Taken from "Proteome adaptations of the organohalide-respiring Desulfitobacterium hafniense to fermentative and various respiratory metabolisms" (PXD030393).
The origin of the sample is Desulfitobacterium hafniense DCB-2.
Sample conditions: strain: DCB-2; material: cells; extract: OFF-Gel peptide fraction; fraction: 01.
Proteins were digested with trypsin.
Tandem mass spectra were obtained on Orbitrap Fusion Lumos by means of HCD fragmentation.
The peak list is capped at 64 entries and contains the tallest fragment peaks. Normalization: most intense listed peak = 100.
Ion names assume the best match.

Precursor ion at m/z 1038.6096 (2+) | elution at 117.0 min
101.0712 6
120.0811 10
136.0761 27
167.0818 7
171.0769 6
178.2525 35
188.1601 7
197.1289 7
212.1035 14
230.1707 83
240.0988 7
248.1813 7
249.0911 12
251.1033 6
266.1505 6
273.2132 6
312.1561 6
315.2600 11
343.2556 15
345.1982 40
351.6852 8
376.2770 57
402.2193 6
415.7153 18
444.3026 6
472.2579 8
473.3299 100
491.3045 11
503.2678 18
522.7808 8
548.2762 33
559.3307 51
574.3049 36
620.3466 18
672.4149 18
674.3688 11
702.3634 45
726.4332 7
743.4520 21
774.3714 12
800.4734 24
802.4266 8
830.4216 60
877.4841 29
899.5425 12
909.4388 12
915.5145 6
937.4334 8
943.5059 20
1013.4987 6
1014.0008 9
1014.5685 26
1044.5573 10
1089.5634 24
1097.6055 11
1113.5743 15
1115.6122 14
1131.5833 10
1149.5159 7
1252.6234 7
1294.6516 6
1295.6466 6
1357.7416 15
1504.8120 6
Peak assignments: y1 +K(tmt) = 376.2770, y2 +P = 473.3299, b1 +(tmt)-L = 343.2556, b2 +T = 444.3026, b3 +D = 559.3307, b4 +L = 672.4149, b5 +A = 743.4520, b6 +G = 800.4734, b7 +V = 899.5425, b8 +D = 1014.5685, b9 +T = 1115.6122, b11 +IE = 1357.7416, b12 +F = 1504.8120, b9-H2O = 1097.6055, a1 = 315.2600, Imm-F = 120.0811, whole tag = 230.1707
Suggested sequence: (tmt)-LTDLAGVDTIEFVPK(tmt), 99%
Modified residues: a TMT 6/10/11-plex tag on the N-terminus and a TMT 6/10/11-plex tag on K15; Elemental formula: C90[13C]8H160N18[15N]2O28; Mass error: +6.1 ppm; Matched intensity: 41%; Bonds covered: 13 of 14